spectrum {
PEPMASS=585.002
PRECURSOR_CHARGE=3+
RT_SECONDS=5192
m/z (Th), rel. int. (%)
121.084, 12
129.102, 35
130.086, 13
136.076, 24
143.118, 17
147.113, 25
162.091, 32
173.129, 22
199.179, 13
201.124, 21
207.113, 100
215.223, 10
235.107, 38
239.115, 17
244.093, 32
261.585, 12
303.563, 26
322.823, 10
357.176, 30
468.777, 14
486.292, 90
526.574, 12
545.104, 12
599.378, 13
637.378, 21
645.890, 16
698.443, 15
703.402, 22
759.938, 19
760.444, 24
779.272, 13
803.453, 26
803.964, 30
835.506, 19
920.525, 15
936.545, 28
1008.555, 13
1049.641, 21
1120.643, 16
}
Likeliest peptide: FSLDQLITHVLPLEK [99%]
Mods: none | Theoretical neutral mass: 1751.9822 Da | Matched intensity: 71% | Cleavages seen: 11 of 14 | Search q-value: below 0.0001 | Species: Bos taurus | Order taken from the database: Q5-L6, P12-E14
Marked peaks: 207.113 -> a2 | 486.292 -> y4 | 235.107 -> b2 | 129.102 -> y1-H2O | 244.093 -> int DQ | 357.176 -> int LDQ | 936.545 -> y8 | 803.453 -> y14++ | 147.113 -> y1 | 760.444 -> y13++ M+1 | 703.402 -> y12++ | 173.129 -> int SL-CO | 201.124 -> int SL | 1049.641 -> y9 | 637.378 -> y11-NH3++ | 835.506 -> y7 | 759.938 -> y13++ | 239.115 -> int TH | 645.890 -> y11++ | 698.443 -> y6 | 468.777 -> y8++ | 130.086 -> y1-NH3 | 599.378 -> y5

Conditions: This one is from Bos taurus. Experimental condition: strain: German Holstein; material: kidney cortex and medulla; medium: total mixed ration, 15% crude protein. Digested with trypsin. The mass spectrometer used for acquisition was Q Exactive HF.